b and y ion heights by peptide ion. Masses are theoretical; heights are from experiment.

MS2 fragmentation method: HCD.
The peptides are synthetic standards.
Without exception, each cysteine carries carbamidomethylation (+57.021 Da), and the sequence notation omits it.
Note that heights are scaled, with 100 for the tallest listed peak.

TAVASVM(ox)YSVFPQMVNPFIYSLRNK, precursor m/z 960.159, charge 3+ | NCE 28
- 173.092 = 81 b2
- 272.160 = 81 b3
- 343.198 = 19 b4
- 417.257 = 17 y3
- 430.230 = 20 b5
- 569.324 = 30 y9 2+
- 617.373 = 24 y5
- 626.346 = 14 y10 2+
- 676.333 = 15 b7
- 780.436 = 67 y6
- 853.956 = 100 y14 2+
- 893.520 = 17 y7
- 927.490 = 80 y15 2+
- 977.024 = 16 y16 2+
- 1020.540 = 50 y17 2+
- 1102.072 = 42 y18 2+
- 1137.641 = 100 y9
- 1175.590 = 43 y19 2+
- 1225.124 = 20 y20 2+
- 1251.684 = 74 y10
- 1268.640 = 48 y21 2+
- 1269.618 = 28 b12
- 1304.159 = 30 y22 2+
- 1481.793 = 14 y12
- 1706.905 = 59 y14
- 1853.973 = 20 y15

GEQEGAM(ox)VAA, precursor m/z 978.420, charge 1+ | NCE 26
- 187.071 = 5 b2
- 260.160 = 5 y3
- 315.130 = 21 b3
- 407.196 = 36 y4
- 444.173 = 12 b4
- 478.233 = 9 y5
- 501.194 = 7 b5
- 535.254 = 8 y6
- 572.231 = 40 b6
- 664.297 = 18 y7
- 719.266 = 70 b7
- 792.356 = 17 y8
- 818.335 = 100 b8
- 889.372 = 59 b9

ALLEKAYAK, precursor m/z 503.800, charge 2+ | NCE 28
- 147.113 = 18 y1
- 185.128 = 58 b2
- 218.150 = 10 y2
- 290.676 = 1 y5 2+
- 298.213 = 13 b3
- 355.198 = 2 y6 2+
- 381.213 = 11 y3
- 411.740 = 96 y7 2+
- 427.255 = 5 b4
- 452.250 = 19 y4
- 468.282 = 50 y8 2+
- 555.350 = 2 b5
- 580.345 = 33 y5
- 626.387 = 8 b6
- 709.388 = 60 y6
- 789.451 = 8 b7
- 822.472 = 100 y7
- 860.488 = 8 b8
- 935.556 = 4 y8

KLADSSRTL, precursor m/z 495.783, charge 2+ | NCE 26
- 132.102 = 1 y1
- 233.150 = 2 y2
- 242.186 = 16 b2
- 313.223 = 6 b3
- 379.711 = 3 b7 2+
- 389.251 = 1 y3
- 428.250 = 12 b4
- 430.235 = 4 b8 2+
- 431.735 = 2 y8 2+
- 476.283 = 4 y4
- 515.282 = 1 b5
- 563.315 = 29 y5
- 678.342 = 20 y6
- 749.379 = 100 y7
- 758.416 = 1 b7
- 862.463 = 60 y8

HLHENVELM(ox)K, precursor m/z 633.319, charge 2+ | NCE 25
- 147.113 = 7 y1
- 251.150 = 100 b2
- 294.148 = 16 y2
- 365.685 = 1 b6 2+
- 388.209 = 6 b3
- 407.232 = 12 y3
- 430.206 = 7 b7 2+
- 486.749 = 15 b8 2+
- 508.247 = 22 y8 2+
- 517.252 = 6 b4
- 536.275 = 7 y4
- 560.266 = 15 b9 2+
- 564.790 = 26 y9 2+
- 631.295 = 4 b5
- 635.343 = 2 y5
- 730.363 = 7 b6
- 749.386 = 8 y6
- 859.406 = 14 b7
- 878.429 = 15 y7
- 972.490 = 15 b8
- 1015.488 = 88 y8
- 1119.525 = 6 b9
- 1128.572 = 8 y9

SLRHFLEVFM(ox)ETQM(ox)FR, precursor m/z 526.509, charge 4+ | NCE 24
- 175.119 = 8 y1
- 201.123 = 6 b2
- 235.115 = 2 y3 2+
- 299.144 = 4 y4 2+
- 321.180 = 11 b5 2+
- 322.187 = 17 y2
- 349.668 = 12 y5 2+
- 377.210 = 4 b9 3+
- 377.722 = 10 b6 2+
- 426.222 = 26 b10 3+
- 442.243 = 16 b7 2+
- 469.223 = 48 y3
- 469.236 = 48 b11 3+
- 491.777 = 85 b8 2+
- 494.283 = 14 b4
- 502.919 = 40 b12 3+
- 565.311 = 85 b9 2+
- 597.281 = 100 y4
- 638.829 = 59 b10 2+
- 641.352 = 3 b5
- 698.329 = 34 y5
- 703.350 = 57 b11 2+
- 753.874 = 8 b12 2+
- 827.372 = 21 y6
- 883.478 = 7 b7
- 982.547 = 9 b8

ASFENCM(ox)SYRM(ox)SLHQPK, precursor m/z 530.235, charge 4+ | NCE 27
- 147.113 = 8 y1
- 159.076 = 40 b2
- 244.166 = 22 y2
- 255.145 = 3 y4 2+
- 355.203 = 5 y6 2+
- 372.224 = 9 y3
- 435.187 = 4 b4
- 506.771 = 6 y8 2+
- 509.283 = 12 y4
- 523.904 = 16 y12 3+
- 561.918 = 60 y13 3+
- 588.303 = 5 y9 2+
- 604.932 = 59 y14 3+
- 622.367 = 2 y5
- 631.819 = 18 y10 2+
- 653.955 = 100 y15 3+
- 682.966 = 26 y16 3+
- 705.337 = 14 y11 2+
- 785.352 = 17 y12 2+
- 842.374 = 53 y13 2+
- 906.895 = 37 y14 2+

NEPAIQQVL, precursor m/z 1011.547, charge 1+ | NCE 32
- 231.170 = 30 y2
- 244.093 = 98 b2
- 341.146 = 59 b3
- 359.229 = 20 y3
- 412.183 = 91 b4
- 525.267 = 100 b5
- 653.325 = 49 b6
- 768.461 = 93 y7
- 781.384 = 54 b7
- 880.452 = 32 b8

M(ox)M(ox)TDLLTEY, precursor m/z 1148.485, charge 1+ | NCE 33
- 295.078 = 55 b2
- 396.126 = 12 b3
- 511.153 = 100 b4
- 624.237 = 52 b5
- 737.321 = 9 b6
- 838.369 = 4 b7